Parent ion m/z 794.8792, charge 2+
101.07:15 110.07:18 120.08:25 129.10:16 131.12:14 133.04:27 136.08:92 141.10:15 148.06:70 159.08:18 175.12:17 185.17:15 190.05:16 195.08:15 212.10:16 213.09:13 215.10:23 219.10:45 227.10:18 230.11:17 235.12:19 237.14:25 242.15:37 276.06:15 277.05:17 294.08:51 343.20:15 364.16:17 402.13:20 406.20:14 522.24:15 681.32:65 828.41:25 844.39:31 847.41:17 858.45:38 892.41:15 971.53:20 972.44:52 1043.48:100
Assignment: VHTVEDYQAIVDAE (confidence 0.99)
Formula: C69H105N17O26
Theoretical neutral mass: 1587.7417 Da
Precursor mass error: +1.4 ppm
Intensity explained: 50%
Protein match: T-complex protein 1 subunit eta (Cct7, P80313)
Residues: 257-270
Neutral mass: 1587.744 Da
Order taken from the database: V1-H2, T3-D6, I10-D12
Fragment matches: b9+ at 1043.48; imm Y at 136.08; y1+ at 148.06; b6+ at 681.32; b8+ at 972.44; y2+ at 219.10; b7+ at 844.39; b2+ at 237.14; VD internal at 215.10; imm H at 110.07; b9++ at 522.24; imm Q at 101.07

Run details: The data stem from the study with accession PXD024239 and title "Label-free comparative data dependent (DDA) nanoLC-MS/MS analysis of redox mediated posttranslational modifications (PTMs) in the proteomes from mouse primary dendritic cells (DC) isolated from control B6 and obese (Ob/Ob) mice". Sample from Mus musculus. Proteolysis was carried out with trypsin. The data come from Q Exactive HF.